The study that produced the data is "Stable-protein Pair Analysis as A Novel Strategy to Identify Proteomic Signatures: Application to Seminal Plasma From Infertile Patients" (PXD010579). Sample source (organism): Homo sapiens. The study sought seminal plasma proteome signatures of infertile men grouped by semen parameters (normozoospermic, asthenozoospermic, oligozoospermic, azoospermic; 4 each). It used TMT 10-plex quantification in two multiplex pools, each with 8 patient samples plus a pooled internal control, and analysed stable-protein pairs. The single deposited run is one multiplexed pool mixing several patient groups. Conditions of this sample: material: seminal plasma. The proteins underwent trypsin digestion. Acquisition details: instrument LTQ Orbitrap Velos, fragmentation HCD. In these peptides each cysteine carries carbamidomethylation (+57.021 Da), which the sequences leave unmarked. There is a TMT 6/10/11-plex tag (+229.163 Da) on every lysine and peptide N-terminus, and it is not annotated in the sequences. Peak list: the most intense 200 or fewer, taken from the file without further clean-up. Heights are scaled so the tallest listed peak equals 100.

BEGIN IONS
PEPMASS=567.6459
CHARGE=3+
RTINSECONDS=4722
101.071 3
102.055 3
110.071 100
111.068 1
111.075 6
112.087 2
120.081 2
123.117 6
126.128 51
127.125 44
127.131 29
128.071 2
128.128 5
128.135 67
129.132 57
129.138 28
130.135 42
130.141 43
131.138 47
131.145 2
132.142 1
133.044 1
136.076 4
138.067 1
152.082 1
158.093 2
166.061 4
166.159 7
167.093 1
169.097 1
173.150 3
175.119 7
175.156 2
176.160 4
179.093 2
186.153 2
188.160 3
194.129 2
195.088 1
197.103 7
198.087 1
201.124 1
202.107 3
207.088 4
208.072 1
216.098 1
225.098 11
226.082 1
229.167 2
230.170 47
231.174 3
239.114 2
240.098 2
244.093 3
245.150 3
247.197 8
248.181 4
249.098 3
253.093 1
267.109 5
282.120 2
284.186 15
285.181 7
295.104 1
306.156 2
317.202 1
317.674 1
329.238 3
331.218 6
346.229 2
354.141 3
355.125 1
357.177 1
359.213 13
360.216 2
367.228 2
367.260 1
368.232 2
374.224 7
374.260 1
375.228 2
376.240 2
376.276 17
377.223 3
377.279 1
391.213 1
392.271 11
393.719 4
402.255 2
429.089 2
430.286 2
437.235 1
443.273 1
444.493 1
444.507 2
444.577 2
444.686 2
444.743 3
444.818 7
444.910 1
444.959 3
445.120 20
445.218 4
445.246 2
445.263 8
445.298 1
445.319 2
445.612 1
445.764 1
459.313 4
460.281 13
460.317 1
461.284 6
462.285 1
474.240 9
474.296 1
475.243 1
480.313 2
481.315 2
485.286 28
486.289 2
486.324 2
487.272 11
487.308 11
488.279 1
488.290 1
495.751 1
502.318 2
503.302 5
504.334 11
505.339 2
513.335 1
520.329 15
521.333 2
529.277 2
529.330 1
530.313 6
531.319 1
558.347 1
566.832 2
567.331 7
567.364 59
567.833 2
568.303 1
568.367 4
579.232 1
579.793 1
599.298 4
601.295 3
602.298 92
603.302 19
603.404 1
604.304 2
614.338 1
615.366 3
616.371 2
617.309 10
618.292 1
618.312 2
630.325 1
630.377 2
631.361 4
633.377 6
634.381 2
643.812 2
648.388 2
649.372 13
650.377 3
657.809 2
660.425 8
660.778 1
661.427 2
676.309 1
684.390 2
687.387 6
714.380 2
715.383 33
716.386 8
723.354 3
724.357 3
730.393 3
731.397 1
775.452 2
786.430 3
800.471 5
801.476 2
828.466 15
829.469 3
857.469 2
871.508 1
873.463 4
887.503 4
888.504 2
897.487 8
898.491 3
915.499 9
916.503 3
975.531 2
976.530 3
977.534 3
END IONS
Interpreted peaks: 376.276 y(1); 504.334 y(2); 633.377 y(3); 786.430 y(4); 393.719 y(4)++; 873.463 y(5); 437.235 y(5)++; 359.213 b(1); 487.272 b(2); 602.298 b(3); 715.383 b(4); 828.466 b(5); 915.499 b(6); 599.298 b(8)++; 486.324 y(2)-H2O; 487.308 y(2)-NH3; 615.366 y(3)-H2O; 897.487 b(6)-H2O; 331.218 a(1); 687.387 a(4); 800.471 a(5); 887.503 a(6); 201.124 internal LS; 216.098 internal QD-CO; 244.093 internal QD; 357.177 internal QDL; 101.071 Imm-Q; 102.055 Imm-E; 110.071 Imm-H; 230.170 intact tag; 126.128 reporter; 127.125 reporter; 127.131 reporter; 128.128 reporter; 128.135 reporter; 129.132 reporter; 129.138 reporter; 130.135 reporter; 130.141 reporter; 131.138 reporter; 131.145 reporter; 111.075 Imm-H isotope; 132.142 reporter isotope; 231.174 intact tag isotope; 360.216 b(1) isotope; 377.279 y(1) isotope; 488.279 b(2) isotope; 505.339 y(2) isotope; 603.302 b(3) isotope; 604.304 b(3) 2nd isotope; 616.371 y(3)-H2O isotope; 634.381 y(3) isotope; 716.386 b(4) isotope; 801.476 a(5) isotope; 829.469 b(5) isotope; 888.504 a(6) isotope; 898.491 b(6)-H2O isotope; 916.503 b(6) isotope
Best match: EQDLLSH[Oxidation]EQK
Estimated confidence: likely, 70%
Alternative assignments: n/a
Neutral mass: 1699.916 Da